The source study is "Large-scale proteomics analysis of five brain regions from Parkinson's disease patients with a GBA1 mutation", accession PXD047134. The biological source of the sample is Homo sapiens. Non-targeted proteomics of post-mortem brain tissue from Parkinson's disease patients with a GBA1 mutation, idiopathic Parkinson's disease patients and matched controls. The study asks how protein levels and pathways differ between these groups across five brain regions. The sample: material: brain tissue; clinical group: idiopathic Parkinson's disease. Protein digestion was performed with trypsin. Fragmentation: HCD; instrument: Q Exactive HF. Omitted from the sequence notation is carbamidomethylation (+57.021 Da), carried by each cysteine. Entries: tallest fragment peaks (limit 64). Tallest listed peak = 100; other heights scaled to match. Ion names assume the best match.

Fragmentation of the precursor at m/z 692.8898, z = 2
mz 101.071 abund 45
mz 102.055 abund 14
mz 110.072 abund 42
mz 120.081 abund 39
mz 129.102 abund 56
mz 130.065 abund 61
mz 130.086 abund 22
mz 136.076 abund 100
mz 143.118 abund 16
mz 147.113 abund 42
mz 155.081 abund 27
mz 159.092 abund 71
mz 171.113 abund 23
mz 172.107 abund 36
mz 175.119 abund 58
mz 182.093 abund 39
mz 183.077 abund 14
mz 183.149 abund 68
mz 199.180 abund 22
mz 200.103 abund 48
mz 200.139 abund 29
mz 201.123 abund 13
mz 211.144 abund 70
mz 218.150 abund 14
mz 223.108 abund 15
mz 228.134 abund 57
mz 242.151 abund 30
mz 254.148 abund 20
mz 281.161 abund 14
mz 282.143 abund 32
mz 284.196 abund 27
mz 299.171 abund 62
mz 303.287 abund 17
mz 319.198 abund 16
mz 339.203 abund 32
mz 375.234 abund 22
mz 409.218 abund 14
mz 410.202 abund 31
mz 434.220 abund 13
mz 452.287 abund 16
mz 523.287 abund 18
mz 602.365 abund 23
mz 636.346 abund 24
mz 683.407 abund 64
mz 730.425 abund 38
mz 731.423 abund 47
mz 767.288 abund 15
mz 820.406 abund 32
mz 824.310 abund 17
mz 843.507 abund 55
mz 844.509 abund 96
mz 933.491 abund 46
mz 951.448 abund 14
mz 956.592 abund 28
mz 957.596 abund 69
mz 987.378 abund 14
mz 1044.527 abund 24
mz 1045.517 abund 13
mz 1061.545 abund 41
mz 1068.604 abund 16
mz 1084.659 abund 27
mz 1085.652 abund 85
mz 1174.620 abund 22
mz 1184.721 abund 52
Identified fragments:
- y1 +K, 147.113
- y2 +A, 218.150
- y3 +T, 319.198
- y4 +D, 434.220
- y8, 820.406
- y9 +L, 933.491
- y10 +Q, 1061.545
- y11 +I, 1174.620
- y12++ +P, 636.346
- b2 +LP, 211.144
- b4 +IQ, 452.287
- y1-H2O, 129.102
- y1-NH3, 130.086
- y2-H2O, 200.139
- y2-NH3, 201.123
- y10-NH3, 1044.527
- a2, 183.149
- int(PIQ), 339.203
- Imm-Q, 101.071
- Imm-E, 102.055
Rank 1: LPIQLESAVDTAK, 0.99
Mods: none
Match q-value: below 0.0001
Species: Homo sapiens
Observed mass: 1383.765 Da
Order not fixed by the main ion series: E6-V9
Probable co-eluting peptide: QAVQILQQVTVR (2+, m/z 691.91): y1 175.119, b2 200.103, b3 299.171, y3 375.234, y5 602.365, y6 730.425, y7 843.507, y8 956.592